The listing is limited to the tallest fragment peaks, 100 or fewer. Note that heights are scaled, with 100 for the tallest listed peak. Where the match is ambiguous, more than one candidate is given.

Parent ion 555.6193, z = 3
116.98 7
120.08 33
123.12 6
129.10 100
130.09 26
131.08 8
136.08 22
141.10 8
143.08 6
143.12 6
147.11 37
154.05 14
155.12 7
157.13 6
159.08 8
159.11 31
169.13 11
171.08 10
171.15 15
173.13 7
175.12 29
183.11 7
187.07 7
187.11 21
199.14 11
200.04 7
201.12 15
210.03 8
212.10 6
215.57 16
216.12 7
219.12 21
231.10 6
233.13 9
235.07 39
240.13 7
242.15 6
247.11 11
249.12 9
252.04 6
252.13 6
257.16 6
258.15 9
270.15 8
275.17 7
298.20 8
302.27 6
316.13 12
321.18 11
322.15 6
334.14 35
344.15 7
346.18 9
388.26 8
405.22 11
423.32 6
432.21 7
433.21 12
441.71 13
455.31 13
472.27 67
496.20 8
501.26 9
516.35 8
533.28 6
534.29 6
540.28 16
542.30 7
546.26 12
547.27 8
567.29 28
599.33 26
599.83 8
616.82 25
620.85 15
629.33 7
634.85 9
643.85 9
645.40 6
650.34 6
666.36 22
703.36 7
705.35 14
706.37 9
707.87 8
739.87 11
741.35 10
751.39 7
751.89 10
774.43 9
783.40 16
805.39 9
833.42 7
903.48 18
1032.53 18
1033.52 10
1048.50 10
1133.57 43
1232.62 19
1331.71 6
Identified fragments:
129.10 y1-H2O
1133.57 y9
147.11 y1
334.14 b3
159.11 a2
567.29 y9++
130.09 y1-NH3
616.82 y10++
666.36 y11++
187.11 b2
1232.62 y10
1032.53 y8
903.48 y7
783.40 y13++
433.21 b4
316.13 b3-H2O
739.87 y12++
405.22 a4
751.89 y13-CH4SO++ iso1
774.43 y6
346.18 M[+15.9949]VV internal
258.15 y2-NH3
270.15 b3-CH4SO
388.26 y3
707.87 y12-CH4SO++
516.35 y4
275.17 y2
751.39 y13-CH4SO++
534.29 p-CH4SO+++
1331.71 y11
257.16 y2-H2O
645.40 y5
Candidates:
1. VSM[+15.9949]VVTEEEEKLQK - almost certain
Mods: oxidation on M3
Molecular formula: C70H121N17O27S
Precursor mass error: +1.3 ppm
Share of listed intensity explained: 44%

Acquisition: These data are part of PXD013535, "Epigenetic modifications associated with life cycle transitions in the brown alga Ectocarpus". The analysed material came from Ectocarpus siliculosus. Peptides were generated by digestion with trypsin. MS2 spectra: HCD, acquired on Q Exactive HF-X.